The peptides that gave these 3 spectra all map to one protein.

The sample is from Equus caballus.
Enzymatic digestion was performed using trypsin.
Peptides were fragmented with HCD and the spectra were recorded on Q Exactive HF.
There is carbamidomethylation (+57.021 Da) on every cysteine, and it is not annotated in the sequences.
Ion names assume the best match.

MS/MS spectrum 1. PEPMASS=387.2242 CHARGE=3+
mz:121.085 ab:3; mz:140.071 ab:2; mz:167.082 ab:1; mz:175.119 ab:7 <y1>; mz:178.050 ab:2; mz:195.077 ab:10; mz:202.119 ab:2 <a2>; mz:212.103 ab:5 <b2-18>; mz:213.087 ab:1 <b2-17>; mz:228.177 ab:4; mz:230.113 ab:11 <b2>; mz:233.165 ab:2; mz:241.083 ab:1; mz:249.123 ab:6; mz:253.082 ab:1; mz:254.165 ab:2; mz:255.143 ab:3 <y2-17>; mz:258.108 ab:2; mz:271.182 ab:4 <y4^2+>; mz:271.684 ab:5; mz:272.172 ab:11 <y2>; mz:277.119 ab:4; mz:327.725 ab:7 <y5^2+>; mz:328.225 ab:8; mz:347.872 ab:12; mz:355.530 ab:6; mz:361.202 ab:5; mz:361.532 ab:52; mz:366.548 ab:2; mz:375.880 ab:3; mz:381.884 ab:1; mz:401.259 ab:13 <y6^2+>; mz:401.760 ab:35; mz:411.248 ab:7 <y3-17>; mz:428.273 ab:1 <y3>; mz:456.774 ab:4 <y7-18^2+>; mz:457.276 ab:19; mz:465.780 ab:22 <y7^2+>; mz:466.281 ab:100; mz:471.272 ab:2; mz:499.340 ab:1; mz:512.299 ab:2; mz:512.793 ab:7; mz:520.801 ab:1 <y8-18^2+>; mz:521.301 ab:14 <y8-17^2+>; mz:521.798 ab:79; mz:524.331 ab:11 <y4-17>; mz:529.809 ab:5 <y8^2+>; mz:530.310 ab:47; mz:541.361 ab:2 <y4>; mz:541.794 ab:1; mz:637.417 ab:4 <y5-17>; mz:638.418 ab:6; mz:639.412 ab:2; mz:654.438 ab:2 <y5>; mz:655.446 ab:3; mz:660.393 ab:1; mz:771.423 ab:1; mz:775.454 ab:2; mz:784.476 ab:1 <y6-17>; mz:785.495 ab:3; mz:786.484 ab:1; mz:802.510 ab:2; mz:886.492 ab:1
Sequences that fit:
#1 TQEFLLRPR, confident, 99%

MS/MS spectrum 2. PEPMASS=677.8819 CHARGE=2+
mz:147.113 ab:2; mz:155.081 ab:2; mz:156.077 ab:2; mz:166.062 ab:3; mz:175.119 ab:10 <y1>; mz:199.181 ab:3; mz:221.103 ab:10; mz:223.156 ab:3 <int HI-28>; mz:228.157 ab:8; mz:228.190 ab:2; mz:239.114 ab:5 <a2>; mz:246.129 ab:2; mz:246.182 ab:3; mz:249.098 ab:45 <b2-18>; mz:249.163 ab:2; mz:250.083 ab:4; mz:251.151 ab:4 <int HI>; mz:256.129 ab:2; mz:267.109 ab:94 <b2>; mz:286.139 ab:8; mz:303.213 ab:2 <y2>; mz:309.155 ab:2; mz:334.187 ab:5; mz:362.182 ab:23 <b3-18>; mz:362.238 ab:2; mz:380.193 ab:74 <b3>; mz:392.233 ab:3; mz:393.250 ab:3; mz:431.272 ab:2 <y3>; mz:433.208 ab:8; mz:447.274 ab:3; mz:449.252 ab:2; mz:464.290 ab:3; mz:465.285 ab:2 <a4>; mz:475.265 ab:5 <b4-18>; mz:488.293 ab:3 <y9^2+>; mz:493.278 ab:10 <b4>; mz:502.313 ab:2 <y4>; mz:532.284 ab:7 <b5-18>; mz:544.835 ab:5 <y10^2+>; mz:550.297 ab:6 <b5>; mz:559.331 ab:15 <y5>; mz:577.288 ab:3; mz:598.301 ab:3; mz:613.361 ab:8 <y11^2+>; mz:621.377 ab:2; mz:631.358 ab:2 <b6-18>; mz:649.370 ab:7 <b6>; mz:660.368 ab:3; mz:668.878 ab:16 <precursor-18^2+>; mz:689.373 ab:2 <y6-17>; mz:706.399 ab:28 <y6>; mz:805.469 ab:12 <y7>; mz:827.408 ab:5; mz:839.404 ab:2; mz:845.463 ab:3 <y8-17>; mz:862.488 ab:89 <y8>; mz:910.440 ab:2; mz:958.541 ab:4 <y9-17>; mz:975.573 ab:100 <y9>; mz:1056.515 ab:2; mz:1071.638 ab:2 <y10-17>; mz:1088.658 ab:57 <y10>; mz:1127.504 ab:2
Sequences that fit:
#1 EHIIGVFGAQKR, confident, 99%

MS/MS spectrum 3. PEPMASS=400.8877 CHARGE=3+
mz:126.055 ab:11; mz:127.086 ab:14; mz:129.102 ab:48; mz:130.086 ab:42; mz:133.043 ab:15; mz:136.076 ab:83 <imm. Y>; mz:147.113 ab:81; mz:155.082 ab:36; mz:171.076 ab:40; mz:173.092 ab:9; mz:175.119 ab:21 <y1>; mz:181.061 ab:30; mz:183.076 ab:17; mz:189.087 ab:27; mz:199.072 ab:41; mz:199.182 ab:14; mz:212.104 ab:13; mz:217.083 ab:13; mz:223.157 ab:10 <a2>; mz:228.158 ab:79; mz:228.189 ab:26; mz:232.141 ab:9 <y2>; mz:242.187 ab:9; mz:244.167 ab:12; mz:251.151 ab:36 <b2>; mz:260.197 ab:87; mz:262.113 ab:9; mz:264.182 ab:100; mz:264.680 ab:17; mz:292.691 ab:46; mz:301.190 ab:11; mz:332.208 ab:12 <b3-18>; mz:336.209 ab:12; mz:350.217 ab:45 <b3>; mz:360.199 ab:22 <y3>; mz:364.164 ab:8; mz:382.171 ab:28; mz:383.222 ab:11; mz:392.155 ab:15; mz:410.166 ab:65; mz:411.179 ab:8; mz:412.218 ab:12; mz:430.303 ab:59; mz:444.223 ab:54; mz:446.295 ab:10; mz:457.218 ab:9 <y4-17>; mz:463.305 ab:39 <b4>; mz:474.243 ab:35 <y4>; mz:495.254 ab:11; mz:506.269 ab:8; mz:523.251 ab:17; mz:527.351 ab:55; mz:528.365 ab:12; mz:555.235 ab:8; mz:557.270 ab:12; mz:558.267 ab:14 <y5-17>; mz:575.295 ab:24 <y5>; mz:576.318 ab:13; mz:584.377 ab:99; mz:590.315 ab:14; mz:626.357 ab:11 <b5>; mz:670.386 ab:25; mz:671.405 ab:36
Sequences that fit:
#1 HLVIYTNQGR, confident, 99%

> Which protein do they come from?
Jacalin-type lectin domain-containing protein (A0A3Q2GVZ5).

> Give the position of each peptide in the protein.
TQEFLLRPR (73-81), EHIIGVFGAQKR (82-93), HLVIYTNQGR (97-106).

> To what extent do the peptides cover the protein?
Sequence coverage is 16% (31 of 189 residues).